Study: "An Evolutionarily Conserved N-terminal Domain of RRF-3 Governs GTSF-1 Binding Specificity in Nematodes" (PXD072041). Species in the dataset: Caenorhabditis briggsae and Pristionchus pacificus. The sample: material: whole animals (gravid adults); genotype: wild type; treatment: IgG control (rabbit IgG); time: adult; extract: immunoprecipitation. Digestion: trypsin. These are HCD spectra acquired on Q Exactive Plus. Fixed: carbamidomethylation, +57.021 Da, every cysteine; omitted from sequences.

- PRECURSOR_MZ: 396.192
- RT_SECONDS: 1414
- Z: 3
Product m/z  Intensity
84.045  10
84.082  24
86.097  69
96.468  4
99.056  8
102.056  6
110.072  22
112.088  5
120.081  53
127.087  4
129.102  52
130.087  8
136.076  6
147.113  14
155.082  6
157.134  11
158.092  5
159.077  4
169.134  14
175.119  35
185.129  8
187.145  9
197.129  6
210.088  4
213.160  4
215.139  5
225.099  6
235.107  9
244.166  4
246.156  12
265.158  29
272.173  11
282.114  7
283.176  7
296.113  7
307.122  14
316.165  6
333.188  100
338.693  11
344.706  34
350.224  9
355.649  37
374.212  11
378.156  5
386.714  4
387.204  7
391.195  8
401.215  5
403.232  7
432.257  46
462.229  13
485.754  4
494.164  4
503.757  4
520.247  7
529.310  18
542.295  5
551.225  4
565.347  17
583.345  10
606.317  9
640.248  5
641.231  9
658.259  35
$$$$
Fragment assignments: 175.119 y1, 246.156 y2, 333.188 y3, 432.257 y4, 529.310 y5, 265.158 y5(2+), 520.247 y10(2+), 235.107 b2, 658.259 b6, 378.156 b7(2+), 158.092 y1-NH3, 316.165 y3-NH3, 640.248 b6-H2O, 641.231 b6-NH3, 127.087 internal GP-CO, 155.082 internal GP, 159.077 internal SA, 169.134 internal PV-CO, 197.129 internal PV, 225.099 internal SH, 110.072 Imm-H, 112.088 Imm-R-NH3, 120.081 Imm-F
Call: FSHDNGPVSAR
Confidence in the match: 99%
Runners-up: n/a
Mods: none | Chemical formula: C50H75N17O17 | Theoretical neutral mass: 1185.5527 Da | Cleavages seen: 7 of 10 | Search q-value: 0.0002 | From protein: Protein YIF1 (WBGene00105305, A0A2A6CRF2) | Location: 138-148 | Species: Pristionchus pacificus | Order taken from the database: H3-G6